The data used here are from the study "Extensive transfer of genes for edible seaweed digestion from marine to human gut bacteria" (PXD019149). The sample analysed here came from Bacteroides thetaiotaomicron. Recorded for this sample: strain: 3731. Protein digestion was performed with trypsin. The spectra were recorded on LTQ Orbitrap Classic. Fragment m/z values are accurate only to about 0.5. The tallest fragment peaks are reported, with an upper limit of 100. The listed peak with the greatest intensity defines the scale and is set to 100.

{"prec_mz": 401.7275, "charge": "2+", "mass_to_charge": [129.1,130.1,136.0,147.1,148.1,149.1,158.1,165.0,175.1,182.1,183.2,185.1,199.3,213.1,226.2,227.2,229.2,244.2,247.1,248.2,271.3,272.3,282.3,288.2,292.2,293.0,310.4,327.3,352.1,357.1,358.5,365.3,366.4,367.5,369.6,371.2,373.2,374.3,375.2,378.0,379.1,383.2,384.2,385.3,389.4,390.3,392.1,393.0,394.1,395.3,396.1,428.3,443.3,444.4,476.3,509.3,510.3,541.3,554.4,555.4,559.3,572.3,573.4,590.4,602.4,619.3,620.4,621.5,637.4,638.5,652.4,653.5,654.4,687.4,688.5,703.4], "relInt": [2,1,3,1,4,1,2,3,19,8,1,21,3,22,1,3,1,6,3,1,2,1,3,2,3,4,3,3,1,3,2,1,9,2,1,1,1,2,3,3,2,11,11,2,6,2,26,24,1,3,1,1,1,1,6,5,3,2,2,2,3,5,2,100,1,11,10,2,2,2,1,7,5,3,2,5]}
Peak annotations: 244.2 (y2), 375.2 (y3), 476.3 (y4), 590.4 (y5), 703.4 (y6), 213.1 (b2), 327.3 (b3), 559.3 (b5), 227.2 (y2-17), 572.3 (y5-18), 541.3 (b5-18), 185.1 (a2), 573.4 (y5-18+i)
Candidates:
* VINTMPK	0.99
Modified residues: none | Calculated monoisotopic mass: 801.4419 Da | Explained intensity: 42% | Protein match: Energy transducer TonB (BatF92_33610, A0A0P0FC61) | Residues: 197-203 | Observed mass: 801.440 Da